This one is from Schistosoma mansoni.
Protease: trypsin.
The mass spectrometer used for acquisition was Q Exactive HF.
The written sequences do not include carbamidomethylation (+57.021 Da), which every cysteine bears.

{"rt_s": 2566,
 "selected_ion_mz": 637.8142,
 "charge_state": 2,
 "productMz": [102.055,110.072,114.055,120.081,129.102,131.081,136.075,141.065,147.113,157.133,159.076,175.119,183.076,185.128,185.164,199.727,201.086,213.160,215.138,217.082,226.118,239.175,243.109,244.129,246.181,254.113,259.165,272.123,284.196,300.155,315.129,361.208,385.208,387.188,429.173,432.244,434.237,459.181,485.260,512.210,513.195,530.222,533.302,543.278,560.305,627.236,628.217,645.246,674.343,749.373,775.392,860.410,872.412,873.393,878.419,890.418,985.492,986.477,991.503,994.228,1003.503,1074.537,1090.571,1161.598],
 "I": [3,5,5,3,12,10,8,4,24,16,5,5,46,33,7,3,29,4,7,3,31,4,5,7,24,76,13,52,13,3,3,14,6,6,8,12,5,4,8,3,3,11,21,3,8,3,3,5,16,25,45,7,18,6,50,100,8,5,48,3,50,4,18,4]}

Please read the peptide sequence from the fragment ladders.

Precursor at m/z 637.8142 and 2+, hence neutral mass 1273.614 Da.

y ladder, read from the C-terminal end, beginning with water plus a proton (19.018):
y1 147.113: +128.095 = K
y2 246.181: +99.068 = V
y3 361.208: +115.027 = D
y4 432.244: +71.036 = A
y5 560.305: +128.061 = Q
y6 674.343: +114.038 = N
y7 775.392: +101.049 = T
y8 890.418: +115.026 = D
y9 1003.503: +113.085 = L/I
y10 1074.537: +71.034 = A
Mass difference, last y ion to MH+: 200.08 = a gap that may be A + E (this step gives no order)

b series, read from the N-terminus, starting from a proton (1.007):
b1 114.055: +113.048 = A with the terminal +42.01
b2 201.086: +87.031 = S
b3 272.123: +71.037 = A
b4 385.208: +113.085 = L/I

[Acetyl]-ASALDTNQADVK matches; calculated mass 1273.615 Da. Note that the steps do not separate L from I.

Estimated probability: 0.99
Identified fragments:
y1 +K: 147.113
y2 +V: 246.181
y3 +D: 361.208
y4 +A: 432.244
y5 +Q: 560.305
y6 +N: 674.343
y7 +T: 775.392
y8 +D: 890.418
y9 +L: 1003.503
y10 +A: 1074.537
b1 +[Acetyl]-A: 114.055
b2 +S: 201.086
b3 +A: 272.123
b4 +L: 385.208
y1-18: 129.102
y5-17: 543.278
y8-18: 872.412
y8-17: 873.393
y9-18: 985.492
y9-17: 986.477
b2-18: 183.076
b3-18: 254.113
a3: 244.129
int(SA-28): 131.081
int(SA-18): 141.065
int(SA): 159.076
int(DT): 217.082
int(NQ): 243.109
int(ALD): 300.155
int(QAD): 315.129
int(SALD): 387.188
int(NQAD): 429.173
int(DTNQ): 459.181
Probable co-eluting peptide: IAVIETDVATSR, 2+, precursor 637.85. Ions: y1 175.119, b2 185.128, b3 284.196, y4 434.237, y5 533.302, y7 749.373, y8 878.419, y9 991.503, y10 1090.571